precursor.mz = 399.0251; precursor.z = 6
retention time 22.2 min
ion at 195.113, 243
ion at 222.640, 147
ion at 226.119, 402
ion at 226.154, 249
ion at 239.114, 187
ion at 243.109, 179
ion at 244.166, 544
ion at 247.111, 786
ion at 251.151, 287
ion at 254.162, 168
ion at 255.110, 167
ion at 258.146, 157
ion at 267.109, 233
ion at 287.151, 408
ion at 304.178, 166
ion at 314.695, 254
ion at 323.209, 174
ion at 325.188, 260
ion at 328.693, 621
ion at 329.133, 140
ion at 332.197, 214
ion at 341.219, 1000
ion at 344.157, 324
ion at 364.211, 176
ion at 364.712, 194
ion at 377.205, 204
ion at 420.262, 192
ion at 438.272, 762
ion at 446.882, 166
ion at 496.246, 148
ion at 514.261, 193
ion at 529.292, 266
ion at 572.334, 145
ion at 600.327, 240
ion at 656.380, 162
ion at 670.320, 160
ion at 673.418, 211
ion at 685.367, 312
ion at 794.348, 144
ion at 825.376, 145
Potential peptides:
  AGNTFTC[Carbamidomethyl]SVLHEGLHNHHTEK, probability 85%
  something unlisted, probability 15%
Elemental formula: C101H153N33O33S | Calculated monoisotopic mass: 2388.1029 Da | Mass error: +1.7 ppm | Measured neutral mass: 2388.107 Da
Fragment matches: y3+ 377.21, y4+ 514.26, y11+++ 446.88, b3+ 243.11, b4+ 344.16, y2-H2O+ 258.15

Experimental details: Proteolytic enzyme: trypsin. Mass spectrometer: Q Exactive. Fragmentation method: HCD.